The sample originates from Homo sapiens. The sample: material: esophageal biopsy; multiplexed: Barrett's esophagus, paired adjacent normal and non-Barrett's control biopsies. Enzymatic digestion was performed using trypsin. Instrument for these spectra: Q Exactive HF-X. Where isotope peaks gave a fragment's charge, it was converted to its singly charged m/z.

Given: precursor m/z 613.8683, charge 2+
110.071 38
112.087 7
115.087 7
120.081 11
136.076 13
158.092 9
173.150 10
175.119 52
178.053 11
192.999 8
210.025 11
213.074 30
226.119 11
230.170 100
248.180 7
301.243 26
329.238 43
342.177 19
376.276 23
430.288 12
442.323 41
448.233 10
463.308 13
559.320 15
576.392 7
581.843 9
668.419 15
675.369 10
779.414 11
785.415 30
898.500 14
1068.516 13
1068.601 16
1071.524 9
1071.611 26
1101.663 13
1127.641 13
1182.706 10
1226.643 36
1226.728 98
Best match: [+229.1629]-VLPEVTPSR
Probability: 0.99
Modifications: a TMT 6/10/11-plex tag on the N-terminus
Chemical formula: C52[13C]4H96N13[15N]O16
Calculated monoisotopic mass: 1225.7233 Da
Precursor error: -1.0 ppm
Intensity explained: 55%
Bond coverage: 4 of 8
Residues whose order the peaks leave open: P3-E4, V5-S8
Peak labels: 175.119 y1 | 559.320 y5 | 785.415 y7 | 898.500 y8 | 329.238 b1 | 442.323 b2 | 668.419 b4 | 158.092 y1-NH3 | 342.177 y3-NH3 | 301.243 a1 | 1226.728 p | 112.087 Imm-R-NH3 | 230.170 tag ion